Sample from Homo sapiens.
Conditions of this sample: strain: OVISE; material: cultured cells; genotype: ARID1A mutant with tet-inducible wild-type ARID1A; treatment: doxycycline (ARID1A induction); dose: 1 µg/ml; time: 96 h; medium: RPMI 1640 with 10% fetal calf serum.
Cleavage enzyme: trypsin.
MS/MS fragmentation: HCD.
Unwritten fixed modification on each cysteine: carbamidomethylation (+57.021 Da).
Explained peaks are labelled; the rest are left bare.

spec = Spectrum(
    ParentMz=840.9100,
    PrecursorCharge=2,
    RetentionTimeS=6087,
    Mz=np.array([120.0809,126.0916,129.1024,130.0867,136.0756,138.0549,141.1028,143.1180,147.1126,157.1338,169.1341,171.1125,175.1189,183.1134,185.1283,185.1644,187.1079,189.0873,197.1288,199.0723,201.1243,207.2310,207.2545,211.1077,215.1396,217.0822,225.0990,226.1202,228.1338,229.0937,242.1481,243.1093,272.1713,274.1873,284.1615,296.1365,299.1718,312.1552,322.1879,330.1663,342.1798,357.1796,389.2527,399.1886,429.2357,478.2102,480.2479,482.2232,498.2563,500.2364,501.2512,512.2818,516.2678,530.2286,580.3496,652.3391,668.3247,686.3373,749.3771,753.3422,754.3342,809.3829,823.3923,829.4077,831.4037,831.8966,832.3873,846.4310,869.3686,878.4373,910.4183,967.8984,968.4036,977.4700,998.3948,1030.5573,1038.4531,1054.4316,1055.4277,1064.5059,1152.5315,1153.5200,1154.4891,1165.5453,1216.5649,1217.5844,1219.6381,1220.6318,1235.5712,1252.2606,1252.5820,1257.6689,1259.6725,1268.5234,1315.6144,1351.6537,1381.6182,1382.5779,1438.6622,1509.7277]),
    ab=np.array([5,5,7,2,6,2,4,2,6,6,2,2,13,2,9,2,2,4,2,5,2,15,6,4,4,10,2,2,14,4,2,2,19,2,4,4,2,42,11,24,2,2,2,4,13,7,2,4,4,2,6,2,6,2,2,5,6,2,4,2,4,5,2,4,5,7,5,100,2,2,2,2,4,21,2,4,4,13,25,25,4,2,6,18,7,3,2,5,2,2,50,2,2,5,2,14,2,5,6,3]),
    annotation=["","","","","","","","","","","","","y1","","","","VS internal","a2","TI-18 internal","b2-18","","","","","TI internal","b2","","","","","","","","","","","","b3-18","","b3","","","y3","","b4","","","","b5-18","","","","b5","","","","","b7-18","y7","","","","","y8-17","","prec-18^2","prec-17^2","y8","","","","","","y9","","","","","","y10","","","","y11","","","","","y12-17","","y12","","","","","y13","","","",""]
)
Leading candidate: DTIVSTSMPGSSEITR
Reliability: 0.99
Modified residues: none; Chemical formula: C68H117N19O28S; Calculated mass: 1679.8036 Da; Precursor error: +1.1 ppm